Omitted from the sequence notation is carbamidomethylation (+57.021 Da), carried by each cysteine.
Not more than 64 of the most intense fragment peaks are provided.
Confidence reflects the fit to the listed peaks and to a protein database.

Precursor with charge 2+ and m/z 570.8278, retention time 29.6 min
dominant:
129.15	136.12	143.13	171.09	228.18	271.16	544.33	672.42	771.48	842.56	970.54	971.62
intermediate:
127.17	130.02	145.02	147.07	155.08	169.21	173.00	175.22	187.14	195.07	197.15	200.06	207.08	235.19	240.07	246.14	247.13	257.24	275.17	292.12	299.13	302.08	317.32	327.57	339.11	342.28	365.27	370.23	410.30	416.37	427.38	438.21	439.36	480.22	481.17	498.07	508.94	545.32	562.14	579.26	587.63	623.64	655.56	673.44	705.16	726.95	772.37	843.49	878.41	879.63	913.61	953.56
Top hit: AVGAAVQQVAAR (prob. 0.99)
Molecular formula: C48H85N17O15; Calculated monoisotopic mass: 1139.6411 Da; Precursor mass error: -0.1 ppm; Bonds covered: 10 of 11; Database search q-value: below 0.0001; Taxon: Mycolicibacterium smegmatis; Observed mass: 1139.641 Da
Ions assigned:
175.22  y1
246.14  y2
317.32  y3
416.37  y4
544.33  y5
672.42  y6
771.48  y7
842.56  y8
913.61  y9
970.54  y10
171.09  b2
228.18  b3
299.13  b4
370.23  b5
953.56  y10-NH3
579.26  b7-H2O
878.41  b10-NH3
143.13  a2
271.16  a4
342.28  a5
545.32  y5 isotope
673.44  y6 isotope
772.37  y7 isotope
843.49  y8 isotope
971.62  y10 isotope

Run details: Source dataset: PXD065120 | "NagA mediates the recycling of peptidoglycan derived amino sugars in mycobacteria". Sample species: Mycolicibacterium smegmatis. Sample details: material: whole cells; medium: Middlebrook 7H9; time: mid-exponential phase (OD600 0.8); genotype: wild type. Protease for the digest: trypsin. Acquired on Orbitrap Fusion. MS2 resolution: low (0.5 m/z tolerance).